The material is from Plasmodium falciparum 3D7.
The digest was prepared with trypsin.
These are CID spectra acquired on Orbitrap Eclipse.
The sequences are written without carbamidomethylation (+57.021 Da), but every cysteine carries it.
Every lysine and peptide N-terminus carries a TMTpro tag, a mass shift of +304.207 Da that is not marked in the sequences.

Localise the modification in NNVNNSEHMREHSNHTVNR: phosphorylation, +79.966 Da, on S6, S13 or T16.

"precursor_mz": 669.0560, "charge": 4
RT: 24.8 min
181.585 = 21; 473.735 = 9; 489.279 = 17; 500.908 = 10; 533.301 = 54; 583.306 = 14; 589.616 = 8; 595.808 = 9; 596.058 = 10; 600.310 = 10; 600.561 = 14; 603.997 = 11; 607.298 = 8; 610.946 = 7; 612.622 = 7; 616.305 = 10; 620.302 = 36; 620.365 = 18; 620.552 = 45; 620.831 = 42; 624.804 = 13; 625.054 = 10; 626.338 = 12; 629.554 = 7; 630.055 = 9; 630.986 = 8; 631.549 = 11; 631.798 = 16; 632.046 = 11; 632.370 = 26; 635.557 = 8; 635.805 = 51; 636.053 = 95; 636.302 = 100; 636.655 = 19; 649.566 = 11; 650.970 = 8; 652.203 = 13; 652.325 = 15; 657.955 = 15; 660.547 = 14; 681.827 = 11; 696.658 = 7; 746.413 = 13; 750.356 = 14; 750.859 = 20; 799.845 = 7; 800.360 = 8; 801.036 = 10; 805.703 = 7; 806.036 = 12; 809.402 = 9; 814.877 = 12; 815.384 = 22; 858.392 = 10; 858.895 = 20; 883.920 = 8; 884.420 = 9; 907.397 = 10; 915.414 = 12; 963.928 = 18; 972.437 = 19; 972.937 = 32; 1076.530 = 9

y4 at 489.279 and y5 at 626.338 will fit S13 but will not fit T16. A modification at S13 accounts for b8++ at 607.298, b12++ at 883.920 and b7 at 1076.530, whereas one at S6 does not. Modification site S13, peptide NNVNNSEHMREHS(ph)NHTVNR.

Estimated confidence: firm, 99%
Fragment assignments:
473.735  y8-H3PO4++
489.279  y4
533.301  b2
589.616  b12+++
607.298  b8++
616.305  y10-H3PO4++
626.338  y5
632.370  b3
681.827  y11-H3PO4++
746.413  b4
750.356  y12-H3PO4++
750.859  y12-H3PO4++ M+1
809.402  y7-H3PO4
814.877  y13-H3PO4++
815.384  b11++
858.392  y14-H3PO4++
858.895  y14-H3PO4++ M+1
883.920  b12++
884.420  b12++ M+1
915.414  y15-H3PO4++
972.437  y16-H3PO4++
972.937  y16-H3PO4++ M+1
1076.530  b7